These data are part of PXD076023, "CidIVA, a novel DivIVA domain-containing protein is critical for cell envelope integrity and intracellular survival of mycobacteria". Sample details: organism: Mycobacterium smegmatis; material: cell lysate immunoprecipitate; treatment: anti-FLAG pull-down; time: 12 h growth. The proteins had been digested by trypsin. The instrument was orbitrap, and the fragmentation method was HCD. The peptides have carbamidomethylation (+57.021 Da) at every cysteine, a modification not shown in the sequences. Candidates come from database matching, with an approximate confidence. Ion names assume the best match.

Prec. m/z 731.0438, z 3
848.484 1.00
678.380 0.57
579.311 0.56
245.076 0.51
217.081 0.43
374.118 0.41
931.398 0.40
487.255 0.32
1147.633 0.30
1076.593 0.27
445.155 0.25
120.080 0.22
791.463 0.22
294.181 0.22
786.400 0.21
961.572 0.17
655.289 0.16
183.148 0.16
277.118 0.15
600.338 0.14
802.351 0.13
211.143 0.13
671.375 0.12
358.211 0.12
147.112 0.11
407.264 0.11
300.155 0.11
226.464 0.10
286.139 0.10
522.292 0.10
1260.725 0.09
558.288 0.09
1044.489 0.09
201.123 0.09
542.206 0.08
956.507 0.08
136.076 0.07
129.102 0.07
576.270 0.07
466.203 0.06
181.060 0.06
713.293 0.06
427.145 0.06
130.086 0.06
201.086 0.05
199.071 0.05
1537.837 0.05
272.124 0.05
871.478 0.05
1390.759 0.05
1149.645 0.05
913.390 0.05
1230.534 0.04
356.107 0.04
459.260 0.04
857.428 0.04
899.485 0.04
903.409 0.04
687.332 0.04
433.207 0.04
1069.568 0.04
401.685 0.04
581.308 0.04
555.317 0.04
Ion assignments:
ion	m/z
y1 +K	147.112
y2 +F	294.181
y3 +L	407.264
y4 +D	522.292
y5 +G	579.311
y6 +V	678.380
y7 +I	791.463
y8 +G	848.484
y9 +L	961.572
y10 +D	1076.593
y11 +A	1147.633
y12 +I	1260.725
b2 +DE	245.076
b3 +E	374.118
b4 +A	445.155
b5 +P	542.206
b6 +I	655.289
b7 +F	802.351
b8 +E	931.398
b9 +I	1044.489
y1-18	129.102
y1-17	130.086
b3-18	356.107
b4-18	427.145
b8-18	913.390
a2	217.081
a8	903.409
internal PI-28	183.148
internal EA	201.086
internal PI	211.143
internal VGD	272.124
internal FE	277.118
internal DLG	286.139
internal IAD	300.155
internal PIF	358.211
internal GDLF	433.207
internal PIFE	487.255
internal PIFEI	600.338
internal PIFEIA	671.375
F immonium	120.080
Ranked matches:
#1 DEEAPIFEIADLGIVGDLFK (99%)
Mods: none; Elemental formula: C101H155N21O33; Calculated monoisotopic mass: 2190.1096 Da; Error: -0.0 ppm; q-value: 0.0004; Neutral mass: 2190.110 Da; Residues the ladder does not order: D1-E2